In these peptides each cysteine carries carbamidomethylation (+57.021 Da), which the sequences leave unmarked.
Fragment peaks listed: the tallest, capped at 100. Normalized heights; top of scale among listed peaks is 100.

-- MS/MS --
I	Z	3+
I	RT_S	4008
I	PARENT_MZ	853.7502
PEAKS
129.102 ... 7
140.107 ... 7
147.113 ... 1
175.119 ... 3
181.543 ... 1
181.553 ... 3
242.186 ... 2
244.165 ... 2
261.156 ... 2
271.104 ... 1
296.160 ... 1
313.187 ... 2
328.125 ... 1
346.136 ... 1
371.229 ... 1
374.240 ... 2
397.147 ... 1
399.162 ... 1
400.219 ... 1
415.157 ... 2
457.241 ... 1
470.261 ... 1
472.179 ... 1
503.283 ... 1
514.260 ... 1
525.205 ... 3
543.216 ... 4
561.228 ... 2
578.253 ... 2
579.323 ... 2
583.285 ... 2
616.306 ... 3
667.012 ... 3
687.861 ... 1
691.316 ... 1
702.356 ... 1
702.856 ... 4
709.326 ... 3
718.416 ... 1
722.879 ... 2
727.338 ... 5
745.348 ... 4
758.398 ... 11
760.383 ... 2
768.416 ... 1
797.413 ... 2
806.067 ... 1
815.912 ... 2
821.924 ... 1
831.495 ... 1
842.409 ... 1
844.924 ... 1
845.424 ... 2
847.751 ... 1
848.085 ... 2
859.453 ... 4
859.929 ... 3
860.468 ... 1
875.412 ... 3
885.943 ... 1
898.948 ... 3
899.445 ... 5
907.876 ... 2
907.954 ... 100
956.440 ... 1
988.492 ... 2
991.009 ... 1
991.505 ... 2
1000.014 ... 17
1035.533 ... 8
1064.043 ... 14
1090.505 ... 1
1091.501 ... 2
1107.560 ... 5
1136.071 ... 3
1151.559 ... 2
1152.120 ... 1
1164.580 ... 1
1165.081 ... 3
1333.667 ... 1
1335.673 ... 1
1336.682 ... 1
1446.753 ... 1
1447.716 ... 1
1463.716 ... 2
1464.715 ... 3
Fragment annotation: 175.119 -> y1 +R, 579.323 -> y11(2+), 722.879 -> y14(2+) +ASE, 758.398 -> y15(2+) +A, 815.912 -> y16(2+) +D, 907.954 -> y18(2+) +PS, 1000.014 -> y19(2+) +K(prop), 1035.533 -> y20(2+) +A, 1064.043 -> y21(2+) +G, 1107.560 -> y22(2+) +S, 1136.071 -> y23(2+) +G, 1164.580 -> y24(2+) +G, 346.136 -> b5, 561.228 -> b8 +SGA, 745.348 -> b9 +K(prop), 898.948 -> y18-H2O(2+), 899.445 -> y18-NH3(2+), 991.009 -> y19-H2O(2+), 991.505 -> y19-NH3(2+), 271.104 -> b4-H2O, 328.125 -> b5-H2O, 415.157 -> b6-H2O, 472.179 -> b7-H2O, 543.216 -> b8-H2O, 727.338 -> b9-H2O, 847.751 -> prec-H2O(3+), 313.187 -> int. GAK(prop), 400.219 -> int. SGAK(prop), 848.085 -> prec-H2O(3+) M+1
Ranked matches:
1. GSSGGSGAK(prop)PSDAASEAARPATSTLNR (90%)
PTMs: propionylation on K9; Source protein: Eukaryotic translation initiation factor 4 gamma 1 (EIF4G1, Q04637); Species: Homo sapiens; Order not shown by the fragments: G1-S3, P10-S11, A14-E16, A17-N26

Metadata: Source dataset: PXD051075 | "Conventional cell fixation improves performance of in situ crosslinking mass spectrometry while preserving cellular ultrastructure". The study's record names Escherichia coli and Homo sapiens. Sample conditions: strain: A549; material: cells; treatment: no fixation; dose: 1 mM labeling reagent; time: 30 min labeling; medium: Ham's F-12K with 10% FBS. The digestion used trypsin. Which instrument and fragmentation? Orbitrap Eclipse and HCD.